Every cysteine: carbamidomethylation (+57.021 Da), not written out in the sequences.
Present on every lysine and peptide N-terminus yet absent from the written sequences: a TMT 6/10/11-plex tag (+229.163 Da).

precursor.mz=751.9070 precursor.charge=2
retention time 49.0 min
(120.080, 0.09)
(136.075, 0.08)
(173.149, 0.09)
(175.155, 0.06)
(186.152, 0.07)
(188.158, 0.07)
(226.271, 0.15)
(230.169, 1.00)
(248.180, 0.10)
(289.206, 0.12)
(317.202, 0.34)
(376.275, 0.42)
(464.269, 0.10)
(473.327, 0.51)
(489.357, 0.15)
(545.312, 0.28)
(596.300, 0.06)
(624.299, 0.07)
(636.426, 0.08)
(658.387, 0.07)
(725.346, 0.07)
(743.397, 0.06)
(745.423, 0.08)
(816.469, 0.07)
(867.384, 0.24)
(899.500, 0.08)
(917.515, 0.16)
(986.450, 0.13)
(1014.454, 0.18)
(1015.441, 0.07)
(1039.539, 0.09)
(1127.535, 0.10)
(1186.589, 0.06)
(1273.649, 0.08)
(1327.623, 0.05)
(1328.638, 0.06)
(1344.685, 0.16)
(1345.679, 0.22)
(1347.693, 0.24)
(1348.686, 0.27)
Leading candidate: SFCENFLK - confident
Mods: only the fixed ones
Molecular formula: C63[13C]8H109N13[15N]2O18S
Intensity explained: 49%
Backbone bonds with an ion: 6 of 7
From protein: Ubiquitin carboxyl-terminal hydrolase 24 (USP24, Q9UPU5)
Taxon: Homo sapiens
Measured neutral mass: 1501.799 Da
Order not fixed by the main ion series: E4-N5
Explained peaks:
tag ion 230.169
y1 376.275
b1 317.202
b5 867.384
b6 1014.454
y2 489.357
a1 289.206
b7 1127.535
b2 464.269
Imm-F 120.080
y6 1039.539
y3 636.426
b3 624.299
a3 596.300
p-NH3²⁺ 743.397

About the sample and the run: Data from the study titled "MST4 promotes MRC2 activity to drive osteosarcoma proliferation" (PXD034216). The sample was prepared from Homo sapiens. The peptides come from proteins digested with trypsin. Fragment spectra were generated by HCD and measured on Orbitrap Fusion.